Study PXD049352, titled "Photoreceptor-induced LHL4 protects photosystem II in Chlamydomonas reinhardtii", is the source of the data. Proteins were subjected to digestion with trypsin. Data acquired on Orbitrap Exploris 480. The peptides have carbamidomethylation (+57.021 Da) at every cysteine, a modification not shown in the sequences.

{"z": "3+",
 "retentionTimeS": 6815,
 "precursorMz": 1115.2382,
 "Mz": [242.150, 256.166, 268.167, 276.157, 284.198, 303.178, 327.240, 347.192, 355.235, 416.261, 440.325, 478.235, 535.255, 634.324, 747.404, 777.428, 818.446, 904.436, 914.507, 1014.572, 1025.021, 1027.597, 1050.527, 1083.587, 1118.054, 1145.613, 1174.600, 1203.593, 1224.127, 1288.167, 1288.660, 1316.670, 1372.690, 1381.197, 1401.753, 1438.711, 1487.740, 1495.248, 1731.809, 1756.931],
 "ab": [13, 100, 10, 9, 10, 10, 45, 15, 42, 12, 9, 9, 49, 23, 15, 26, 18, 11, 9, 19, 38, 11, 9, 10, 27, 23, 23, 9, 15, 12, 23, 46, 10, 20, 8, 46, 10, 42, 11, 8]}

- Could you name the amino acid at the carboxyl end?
  Lysine [K].

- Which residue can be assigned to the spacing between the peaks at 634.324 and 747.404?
  The interval measures 113.080 and matches leucine or isoleucine (L/I), residue mass 113.084.

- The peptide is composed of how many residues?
  Residues: 33.

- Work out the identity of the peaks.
  276.157 is y2 | 347.192 is y3 | 478.235 is y4 | 535.255 is y5 | 634.324 is y6 | 747.404 is y7 | 818.446 is y8 | 1014.572 is y10 | 1145.613 is y11 | 1025.021 is y19(2+) | 1118.054 is y21(2+) | 1174.600 is y22(2+) | 1224.127 is y23(2+) | 1288.167 is y25(2+) | 1316.670 is y26(2+) | 1381.197 is y27(2+) | 1438.711 is y28(2+) | 1495.248 is y29(2+) | 256.166 is b3 | 355.235 is b4 | 1372.690 is y27-17(2+) | 327.240 is a4 | 242.150 is int(AAV) | 268.167 is int(PVA) | 284.198 is int(AVL) | 1288.660 is y25(2+) iso1

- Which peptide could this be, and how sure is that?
  LAAVLDEGGAVLADGMRPFVTDMPVALVGMAEK, 0.99

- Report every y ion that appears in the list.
  y2, y3, y4, y5, y6, y7, y8, y10, y11, y19, y21, y22, y23, y25, y26, y27, y28 and y29.

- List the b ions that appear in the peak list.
  b3 and b4.